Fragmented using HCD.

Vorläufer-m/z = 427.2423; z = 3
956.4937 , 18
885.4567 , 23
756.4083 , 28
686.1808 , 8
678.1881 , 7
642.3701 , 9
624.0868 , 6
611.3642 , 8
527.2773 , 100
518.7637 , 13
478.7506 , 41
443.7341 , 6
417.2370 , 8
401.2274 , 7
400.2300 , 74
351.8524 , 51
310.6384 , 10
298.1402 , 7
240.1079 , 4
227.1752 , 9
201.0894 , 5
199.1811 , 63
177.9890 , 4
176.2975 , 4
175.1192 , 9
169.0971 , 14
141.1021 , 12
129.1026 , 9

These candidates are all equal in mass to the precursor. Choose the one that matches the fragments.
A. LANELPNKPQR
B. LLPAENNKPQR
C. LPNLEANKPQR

Choice B, LLPAENNKPQR. Ion types: b and y; matched: 3 for A, 9 for B and 3 for C.

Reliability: 99%
Fragment assignments:
y1	175.1192
y3	400.2300
y5	642.3701
y6	756.4083
y7	885.4567
y8	956.4937
y8++	478.7506
y9++	527.2773
y9+++	351.8524
b2	227.1752
y9-NH3++	518.7637
a2	199.1811
internal PA-CO	141.1021
internal PA	169.0971
internal AE	201.0894
internal PAE	298.1402